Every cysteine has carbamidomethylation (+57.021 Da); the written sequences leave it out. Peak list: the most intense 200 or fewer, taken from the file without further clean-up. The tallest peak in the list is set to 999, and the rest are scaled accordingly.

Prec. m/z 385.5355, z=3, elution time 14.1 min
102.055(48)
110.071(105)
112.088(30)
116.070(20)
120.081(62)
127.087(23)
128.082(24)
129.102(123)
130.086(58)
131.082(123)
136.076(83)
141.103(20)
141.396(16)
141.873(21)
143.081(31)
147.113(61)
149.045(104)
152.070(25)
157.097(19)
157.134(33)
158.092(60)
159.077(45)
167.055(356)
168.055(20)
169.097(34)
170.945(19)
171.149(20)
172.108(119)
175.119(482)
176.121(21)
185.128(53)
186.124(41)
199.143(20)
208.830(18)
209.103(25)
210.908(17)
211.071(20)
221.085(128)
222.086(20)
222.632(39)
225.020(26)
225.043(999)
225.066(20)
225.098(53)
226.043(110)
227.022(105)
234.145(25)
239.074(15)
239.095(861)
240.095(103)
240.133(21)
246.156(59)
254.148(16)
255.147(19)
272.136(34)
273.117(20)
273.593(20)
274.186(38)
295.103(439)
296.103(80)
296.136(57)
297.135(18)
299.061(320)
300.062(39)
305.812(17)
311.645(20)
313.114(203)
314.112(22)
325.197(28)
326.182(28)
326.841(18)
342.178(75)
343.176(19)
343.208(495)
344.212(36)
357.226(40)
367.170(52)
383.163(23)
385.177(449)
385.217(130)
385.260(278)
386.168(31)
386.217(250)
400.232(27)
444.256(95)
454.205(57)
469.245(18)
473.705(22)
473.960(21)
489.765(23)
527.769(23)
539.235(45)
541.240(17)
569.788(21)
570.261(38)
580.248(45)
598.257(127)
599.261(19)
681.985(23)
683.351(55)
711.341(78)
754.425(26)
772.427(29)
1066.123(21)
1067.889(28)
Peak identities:
- y1, 175.119
- y2, 246.156
- y3, 343.208
- y3++, 172.108
- y4, 444.256
- y4++, 222.632
- y8, 772.427
- b2, 159.077
- b4, 383.163
- b5, 454.205
- b6, 541.240
- b7, 598.257
- b8, 711.341
- y1-NH3, 158.092
- y3-H2O, 325.197
- y3-NH3, 326.182
- y8-H2O, 754.425
- b7-H2O, 580.248
- a2, 131.082
- a7, 570.261
- a8, 683.351
- ASH internal, 296.136
- ASHA internal, 367.170
- H immonium, 110.071
- R-NH3 immonium, 112.088
- y1 isotope, 176.121
- y3 isotope, 344.212
- b7 isotope, 599.261
Top hit: SASHASGLTPAR, probability 99%
PTMs: none; Elemental formula: C47H79N17O17; Theoretical neutral mass: 1153.5840 Da; Error: +0.6 ppm; Explained intensity: 26%; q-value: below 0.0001; Order not shown by the fragments: S1-A2, S3-H4

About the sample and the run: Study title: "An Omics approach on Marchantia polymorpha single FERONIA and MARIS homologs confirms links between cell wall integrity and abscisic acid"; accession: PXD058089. organism=Marchantia polymorpha. Recorded for this sample: run type: fraction series; material: thallus with rhizoids; pooled conditions: Tak-1, Tak-2, Mpfer-1, Mpmri-1; extract: strong cation exchange fractionation; fraction: SCX fraction 8. The digest was prepared with trypsin. Precursors were fragmented using HCD; instrument: Q Exactive Plus.